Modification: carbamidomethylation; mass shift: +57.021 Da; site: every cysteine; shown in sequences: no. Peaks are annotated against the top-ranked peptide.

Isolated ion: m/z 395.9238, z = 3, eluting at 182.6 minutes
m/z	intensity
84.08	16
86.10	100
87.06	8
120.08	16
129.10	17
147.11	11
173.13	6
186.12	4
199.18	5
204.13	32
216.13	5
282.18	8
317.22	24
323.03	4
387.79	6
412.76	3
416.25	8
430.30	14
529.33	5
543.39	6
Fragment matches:
ion	m/z
y1 +K	147.11
y2 +G	204.13
y3 +I	317.22
y4 +L	430.30
y5 +L	543.39
b2 +SK	216.13
b4 +SL	416.25
b5 +I	529.33
y1-H2O	129.10
y2-H2O	186.12
immonium K-NH3	84.08
immonium L/I	86.10
immonium N	87.06
Suggested sequence: SKSLINLLIGK (99%)
Modified residues: none; Formula: C54H100N14O15; Theoretical neutral mass: 1184.7493 Da; Intensity explained: 84%; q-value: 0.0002; Stretches of unproven order: S1-K2, S3-L4

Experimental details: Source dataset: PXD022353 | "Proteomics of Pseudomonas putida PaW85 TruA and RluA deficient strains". The sample was taken from Pseudomonas putida KT2440. Proteolytic enzyme: trypsin. The mass spectrometer used for acquisition was LTQ Orbitrap XL.